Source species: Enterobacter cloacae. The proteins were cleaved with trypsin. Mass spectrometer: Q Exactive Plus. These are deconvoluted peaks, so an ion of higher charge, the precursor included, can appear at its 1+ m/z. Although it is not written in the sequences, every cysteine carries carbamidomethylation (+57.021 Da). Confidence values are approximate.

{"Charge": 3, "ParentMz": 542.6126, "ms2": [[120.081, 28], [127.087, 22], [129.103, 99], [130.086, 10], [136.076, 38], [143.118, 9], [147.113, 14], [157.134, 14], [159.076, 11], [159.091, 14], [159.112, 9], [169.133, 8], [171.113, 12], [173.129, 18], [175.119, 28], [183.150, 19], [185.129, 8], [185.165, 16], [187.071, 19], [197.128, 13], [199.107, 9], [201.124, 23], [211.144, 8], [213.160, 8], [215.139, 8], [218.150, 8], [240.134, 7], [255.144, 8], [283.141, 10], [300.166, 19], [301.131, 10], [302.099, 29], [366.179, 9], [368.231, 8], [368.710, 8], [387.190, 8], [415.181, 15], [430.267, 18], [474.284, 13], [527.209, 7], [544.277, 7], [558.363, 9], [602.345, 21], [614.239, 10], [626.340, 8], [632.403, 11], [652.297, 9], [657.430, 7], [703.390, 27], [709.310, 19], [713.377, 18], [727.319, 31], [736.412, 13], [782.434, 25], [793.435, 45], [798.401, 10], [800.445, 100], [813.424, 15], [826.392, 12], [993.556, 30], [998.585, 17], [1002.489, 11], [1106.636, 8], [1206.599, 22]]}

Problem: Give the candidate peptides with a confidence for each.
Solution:
  GCTHASLVPTQLWR - 0.99

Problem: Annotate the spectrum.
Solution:
m/z 159.091: W immonium
m/z 175.119: y1
m/z 474.284: y3
m/z 527.209: b5
m/z 602.345: y4
m/z 614.239: b6
m/z 703.390: y5
m/z 709.310: b7-H2O
m/z 727.319: b7
m/z 782.434: y6-H2O
m/z 798.401: a8
m/z 800.445: y6
m/z 826.392: b8

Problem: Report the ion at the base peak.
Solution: The m/z 800.445 peak is y6, meaning the last 6 residues (PTQLWR), charge 1+.

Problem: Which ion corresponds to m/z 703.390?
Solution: The identity of the m/z 703.390 peak is y5: the last 5 residues (TQLWR), charge 1+.

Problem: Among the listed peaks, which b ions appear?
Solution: b5, b6, b7 and b8.

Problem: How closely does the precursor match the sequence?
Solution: theoretical_mz=542.6121; error=+1.0 ppm.